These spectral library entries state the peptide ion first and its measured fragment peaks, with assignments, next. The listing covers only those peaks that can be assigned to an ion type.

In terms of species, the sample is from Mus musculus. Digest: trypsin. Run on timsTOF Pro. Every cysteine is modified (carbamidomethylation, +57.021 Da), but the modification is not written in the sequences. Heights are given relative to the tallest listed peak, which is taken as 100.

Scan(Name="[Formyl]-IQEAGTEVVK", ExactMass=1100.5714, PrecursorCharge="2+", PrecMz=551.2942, ms2={632.361: (100, "y_6"), 703.399: (81, "y_7"), 832.441: (79, "y_8"), 739.323: (26, "b_7-H2O"), 943.466: (19, "y_9-NH3"), 814.426: (14, "y_8-H2O"), 575.339: (12, "y_5"), 399.190: (12, "b_3"), 270.147: (11, "b_2"), 614.353: (9, "y_6-H2O"), 527.249: (6, "b_5"), 542.279: (5, "p-H2O++"), 381.184: (4, "b_3-H2O"), 474.291: (4, "y_4"), 252.139: (3, "b_2-H2O"), 456.275: (3, "y_4-H2O"), 330.164: (3, "internal TEV"), 345.247: (2, "y_3"), 960.507: (2, "y_9")})
Probability correct: 90%

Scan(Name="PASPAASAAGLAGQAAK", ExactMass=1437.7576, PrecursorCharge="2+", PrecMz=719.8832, ms2={1438.764: (100, "p"), 1183.644: (27, "y_14"), 1270.656: (20, "y_15"), 786.447: (11, "y_9"), 715.409: (10, "y_8"), 944.523: (10, "y_11"), 857.482: (6, "y_10"), 1015.555: (6, "y_12"), 710.872: (6, "p-H2O++"), 545.301: (5, "y_6"), 927.496: (5, "y_11-NH3"), 424.217: (3, "b_5"), 495.256: (3, "b_6"), 256.131: (3, "b_3"), 582.278: (3, "b_7"), 724.364: (3, "b_9"), 327.165: (2, "internal ASPA"), 653.321: (2, "b_8"), 1086.591: (2, "y_13"), 477.244: (2, "b_6-H2O"), 474.263: (2, "y_5"), 894.468: (2, "b_11")})
Probability correct: 99%